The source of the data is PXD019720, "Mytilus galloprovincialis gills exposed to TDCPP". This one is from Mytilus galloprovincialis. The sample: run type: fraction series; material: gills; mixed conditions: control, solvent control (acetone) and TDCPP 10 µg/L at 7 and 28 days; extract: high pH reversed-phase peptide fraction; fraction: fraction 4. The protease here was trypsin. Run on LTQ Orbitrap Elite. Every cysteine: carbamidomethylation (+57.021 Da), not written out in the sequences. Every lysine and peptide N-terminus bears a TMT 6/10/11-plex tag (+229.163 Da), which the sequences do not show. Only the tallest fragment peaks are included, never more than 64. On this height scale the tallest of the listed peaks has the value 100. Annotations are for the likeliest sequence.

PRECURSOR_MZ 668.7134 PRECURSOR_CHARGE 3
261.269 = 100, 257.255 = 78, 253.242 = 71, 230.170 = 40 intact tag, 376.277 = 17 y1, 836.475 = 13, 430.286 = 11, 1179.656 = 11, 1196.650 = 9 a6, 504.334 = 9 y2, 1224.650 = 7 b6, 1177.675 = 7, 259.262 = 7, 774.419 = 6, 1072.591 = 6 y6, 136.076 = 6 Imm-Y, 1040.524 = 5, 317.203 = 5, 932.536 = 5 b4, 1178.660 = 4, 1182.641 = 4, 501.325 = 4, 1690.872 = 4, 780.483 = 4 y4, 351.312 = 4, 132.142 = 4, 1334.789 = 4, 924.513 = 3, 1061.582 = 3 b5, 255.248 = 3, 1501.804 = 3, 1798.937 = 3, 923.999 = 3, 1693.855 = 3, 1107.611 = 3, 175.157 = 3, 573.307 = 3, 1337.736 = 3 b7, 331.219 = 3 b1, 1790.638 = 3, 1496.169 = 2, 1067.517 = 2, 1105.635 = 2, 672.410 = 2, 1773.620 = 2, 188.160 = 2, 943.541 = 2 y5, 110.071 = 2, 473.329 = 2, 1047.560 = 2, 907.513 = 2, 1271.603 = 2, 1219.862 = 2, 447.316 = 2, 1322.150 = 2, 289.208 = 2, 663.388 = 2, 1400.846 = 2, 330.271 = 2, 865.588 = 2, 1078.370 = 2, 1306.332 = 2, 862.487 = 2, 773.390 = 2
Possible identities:
- TKEDEYIYQK	0.90
Mods: only the fixed ones | Monoisotopic mass: 2003.1184 Da | Intensity explained: 21% | Bond coverage: 7 of 9 | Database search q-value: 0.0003 | Source protein: Chitin synthase (MGAL_10B070611, A0A8B6FB78) | Species: Mytilus galloprovincialis